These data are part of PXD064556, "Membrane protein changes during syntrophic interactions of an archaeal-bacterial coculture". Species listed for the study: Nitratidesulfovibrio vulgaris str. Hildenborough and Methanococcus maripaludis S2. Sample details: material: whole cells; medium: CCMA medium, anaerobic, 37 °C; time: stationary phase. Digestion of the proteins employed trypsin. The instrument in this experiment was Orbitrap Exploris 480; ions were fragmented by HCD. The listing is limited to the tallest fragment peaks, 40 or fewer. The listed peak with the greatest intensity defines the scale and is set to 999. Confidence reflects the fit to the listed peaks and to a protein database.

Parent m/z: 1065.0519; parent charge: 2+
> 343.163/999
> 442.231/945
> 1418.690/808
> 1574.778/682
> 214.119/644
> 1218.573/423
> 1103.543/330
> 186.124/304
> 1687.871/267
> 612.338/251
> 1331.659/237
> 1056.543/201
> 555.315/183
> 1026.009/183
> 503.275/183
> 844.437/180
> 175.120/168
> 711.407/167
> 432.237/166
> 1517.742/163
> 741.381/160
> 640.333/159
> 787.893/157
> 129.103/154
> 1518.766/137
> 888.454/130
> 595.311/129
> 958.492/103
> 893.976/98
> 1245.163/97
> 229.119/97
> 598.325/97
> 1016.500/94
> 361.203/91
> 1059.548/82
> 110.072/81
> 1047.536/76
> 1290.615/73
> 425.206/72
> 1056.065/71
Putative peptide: NVEVIGVSIDSQFTHAAWR
Certainty: high
Elemental formula: C95H145N27O29 | Share of listed intensity explained: 90% | Bonds covered: 17 of 18 | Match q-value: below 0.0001 | Protein match: Thioredoxin peroxidase (DVU_2247, Q729V1) | Position in protein: 73-91 | Species: Nitratidesulfovibrio vulgaris | Measured neutral mass: 2128.089 Da
Peak assignments: y1 +R = 175.120, y2 +W = 361.203, y3 +A = 432.237, y4 +A = 503.275, y5 +H = 640.333, y6 +T = 741.381, y7 +F = 888.454, y8 +Q = 1016.500, y9 +S = 1103.543, y10 +D = 1218.573, y11 +I = 1331.659, y12 +S = 1418.690, y13 +V = 1517.742, y14 +G = 1574.778, y14^2 = 787.893, y15 +I = 1687.871, y15^2 = 844.437, y16^2 +V = 893.976, y17^2 +E = 958.492, b2 +NV = 214.119, b3 +E = 343.163, b4 +V = 442.231, b5 +I = 555.315, b6 +G = 612.338, b7 +V = 711.407, b4-NH3 = 425.206, b6-NH3 = 595.311, a2 = 186.124, precursor-NH3^2 = 1056.543, internal VE = 229.119, immonium H = 110.072